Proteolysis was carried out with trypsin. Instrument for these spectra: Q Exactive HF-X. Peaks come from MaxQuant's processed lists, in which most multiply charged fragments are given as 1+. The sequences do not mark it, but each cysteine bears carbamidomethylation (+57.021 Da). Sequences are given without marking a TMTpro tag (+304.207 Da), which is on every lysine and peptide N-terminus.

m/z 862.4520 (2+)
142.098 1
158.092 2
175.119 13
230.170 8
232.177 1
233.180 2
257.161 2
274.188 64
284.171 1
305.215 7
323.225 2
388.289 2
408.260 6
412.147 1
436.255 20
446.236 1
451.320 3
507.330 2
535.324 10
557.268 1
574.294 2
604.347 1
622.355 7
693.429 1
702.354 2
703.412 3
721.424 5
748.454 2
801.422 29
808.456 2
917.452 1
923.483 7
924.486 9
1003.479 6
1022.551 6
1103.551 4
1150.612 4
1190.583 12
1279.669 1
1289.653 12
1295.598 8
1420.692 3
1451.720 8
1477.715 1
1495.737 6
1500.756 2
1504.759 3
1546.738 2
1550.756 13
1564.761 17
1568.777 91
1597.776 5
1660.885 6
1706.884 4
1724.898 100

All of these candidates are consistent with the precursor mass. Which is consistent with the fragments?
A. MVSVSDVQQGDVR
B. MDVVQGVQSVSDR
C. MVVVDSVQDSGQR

MVSVSDVQQGDVR, listed as A.

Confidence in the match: 0.99
Explained peaks: y1-17 = 158.092, y1 = 175.119, y2-17 = 257.161, y2 = 274.188, whole tag = 305.215, a1 = 408.260, b1 = 436.255, y4 = 446.236, a2 = 507.330, b2 = 535.324, y5-17 = 557.268, y5 = 574.294, b3-18 = 604.347, b3 = 622.355, a4 = 693.429, y6 = 702.354, b4-18 = 703.412, b4 = 721.424, y7 = 801.422, b5 = 808.456, b6 = 923.483, y9 = 1003.479, b7 = 1022.551, b8 = 1150.612